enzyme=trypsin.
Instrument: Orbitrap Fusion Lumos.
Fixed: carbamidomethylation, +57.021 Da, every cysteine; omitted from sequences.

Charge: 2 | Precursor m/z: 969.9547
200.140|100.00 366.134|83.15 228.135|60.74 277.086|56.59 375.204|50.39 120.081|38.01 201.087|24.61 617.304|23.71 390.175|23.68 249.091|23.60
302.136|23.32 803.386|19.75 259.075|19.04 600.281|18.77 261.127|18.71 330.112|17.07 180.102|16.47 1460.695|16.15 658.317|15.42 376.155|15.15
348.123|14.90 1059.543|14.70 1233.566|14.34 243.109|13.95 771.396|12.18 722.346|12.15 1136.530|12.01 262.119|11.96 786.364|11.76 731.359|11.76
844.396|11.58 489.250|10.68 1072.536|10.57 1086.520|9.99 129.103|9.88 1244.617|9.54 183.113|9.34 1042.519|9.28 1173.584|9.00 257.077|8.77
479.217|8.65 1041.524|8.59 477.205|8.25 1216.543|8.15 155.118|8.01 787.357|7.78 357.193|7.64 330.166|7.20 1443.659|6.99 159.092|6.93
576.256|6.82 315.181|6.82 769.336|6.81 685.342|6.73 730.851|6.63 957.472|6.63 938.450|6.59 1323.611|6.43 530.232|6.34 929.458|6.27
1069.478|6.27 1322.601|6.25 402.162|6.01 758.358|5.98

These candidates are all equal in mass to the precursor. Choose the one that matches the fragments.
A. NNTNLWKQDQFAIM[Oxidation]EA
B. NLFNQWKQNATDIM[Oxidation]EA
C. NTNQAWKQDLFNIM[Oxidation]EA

B - NLFNQWKQNATDIM[Oxidation]EA. b and y ions with a match: 4 for A, 14 for B and 4 for C.

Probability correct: 99%
Annotation: 120.081: imm(F); 159.092: imm(W); 200.140: a2; 201.087: y2-H2O; 228.135: b2; 243.109: NQ internal; 249.091: M[Oxidation]E-CO internal; 259.075: M[Oxidation]E-H2O internal; 261.127: IM[Oxidation] internal; 262.119: FN internal; 277.086: M[Oxidation]E internal; 302.136: y3-CH4SO; 315.181: WK internal; 330.166: TDI internal; 348.123: y3-H2O; 357.193: b3-H2O; 366.134: y3; 375.204: b3; 376.155: DIM[Oxidation] internal; 390.175: FNQ internal; 402.162: NATD internal; 477.205: TDIM[Oxidation] internal; 479.217: y4; 489.250: b4; 576.256: FNQW internal; 600.281: b5-NH3; 617.304: b5; 730.851: b12^2+; 731.359: b12^2+ isotope; 786.364: b6-NH3; 803.386: b6; 1041.524: b8-H2O; 1042.519: b8-NH3; 1059.543: b8; 1072.536: y10-CH4SO; 1136.530: y10; 1173.584: b9; 1244.617: b10; 1322.601: y11; 1323.611: y11 isotope; 1443.659: b12-NH3; 1460.695: b12